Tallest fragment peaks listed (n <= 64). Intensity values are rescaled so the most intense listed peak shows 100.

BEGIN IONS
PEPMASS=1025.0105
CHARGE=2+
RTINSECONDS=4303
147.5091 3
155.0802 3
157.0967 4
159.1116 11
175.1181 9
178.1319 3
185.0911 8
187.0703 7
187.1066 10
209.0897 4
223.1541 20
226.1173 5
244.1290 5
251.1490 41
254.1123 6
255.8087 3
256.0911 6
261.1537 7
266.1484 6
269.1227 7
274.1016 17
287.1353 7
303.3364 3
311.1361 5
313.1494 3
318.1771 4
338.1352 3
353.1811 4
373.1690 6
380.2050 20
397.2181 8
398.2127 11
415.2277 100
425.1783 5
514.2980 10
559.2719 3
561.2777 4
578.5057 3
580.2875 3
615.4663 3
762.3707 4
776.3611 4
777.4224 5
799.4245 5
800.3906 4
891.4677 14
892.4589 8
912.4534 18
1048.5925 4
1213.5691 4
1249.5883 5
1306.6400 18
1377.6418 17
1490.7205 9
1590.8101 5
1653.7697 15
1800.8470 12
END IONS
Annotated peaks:
* 261.1537 = y2 +NK
* 318.1771 = y3 +G
* 415.2277 = y4 +P
* 514.2980 = y5 +V
* 187.1066 = b2 +SV
* 244.1290 = b3 +G
* 373.1690 = b4 +E
* 800.3906 = b9
* 397.2181 = y4-18
* 226.1173 = b3-18
* 159.1116 = a2
* 256.0911 = int(GES-18)
* 269.1227 = int(PGN)
* 274.1016 = int(GES)
* 313.1494 = int(PTN)
* 425.1783 = int(NFY)
Rank 1: SVGESPSVGPTNFYLVPGNK, probability 0.90
Modifications: none
Formula: C92H141N23O30
Calculated mass: 2048.0215 Da
Precursor error: -7.3 ppm
Share of listed intensity explained: 38%
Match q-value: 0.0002
Organism: Nitrospira moscoviensis

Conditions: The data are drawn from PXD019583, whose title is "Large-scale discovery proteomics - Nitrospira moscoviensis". The sample derives from Nitrospira moscoviensis. Experimental condition: run type: fraction series; strain: M-1; genome: NZ_CP011801.1; material: cells; medium: NOB mineral salts medium with nitrite; setting: membrane bioreactor, steady state; extract: soluble protein fraction, high pH reversed-phase fractionated; fraction: high pH fraction 6. Proteins were digested with trypsin. Measured on Q Exactive.